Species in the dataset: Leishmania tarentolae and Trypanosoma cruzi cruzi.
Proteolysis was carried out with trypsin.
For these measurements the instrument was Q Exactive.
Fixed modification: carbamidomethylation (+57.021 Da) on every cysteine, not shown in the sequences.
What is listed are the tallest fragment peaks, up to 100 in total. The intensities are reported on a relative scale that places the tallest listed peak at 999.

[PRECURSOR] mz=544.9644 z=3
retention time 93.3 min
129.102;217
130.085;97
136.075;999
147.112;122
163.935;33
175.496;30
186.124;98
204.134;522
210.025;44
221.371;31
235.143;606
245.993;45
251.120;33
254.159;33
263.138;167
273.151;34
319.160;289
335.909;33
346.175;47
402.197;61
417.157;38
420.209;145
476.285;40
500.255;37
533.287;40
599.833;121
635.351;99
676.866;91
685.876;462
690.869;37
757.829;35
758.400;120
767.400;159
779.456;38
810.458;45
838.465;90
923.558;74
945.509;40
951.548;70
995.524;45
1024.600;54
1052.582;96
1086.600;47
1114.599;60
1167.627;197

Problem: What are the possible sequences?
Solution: VYTAPRPLMALTN(deam)GK
Confidence: 0.99

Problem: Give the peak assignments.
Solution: imm. Y 136.08, a2 235.14, y2 204.13, y13²⁺ 685.88, y3 319.16, y1-H2O 129.10, b2 263.14, y14²⁺ 767.40, y4 420.21, y1 147.11, y11²⁺ 599.83, y14-H2O²⁺ 758.40, y12²⁺ 635.35, y2-H2O 186.12, y1-NH3 130.09, y13-H2O²⁺ 676.87, y4-H2O 402.20, b3-H2O 346.18, y9 945.51, y5 533.29, int. PR 254.16

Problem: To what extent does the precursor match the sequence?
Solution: The expected m/z is 544.9641, making the error +0.5 ppm.

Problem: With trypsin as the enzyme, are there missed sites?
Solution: There are none.

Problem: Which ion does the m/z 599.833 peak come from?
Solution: The signal at m/z 599.833 is annotated y11²⁺: the last 11 residues (PRPLMALTNGK), charge 2+.

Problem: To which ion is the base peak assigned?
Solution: That peak, m/z 136.075, is imm. Y: the immonium ion of tyrosine.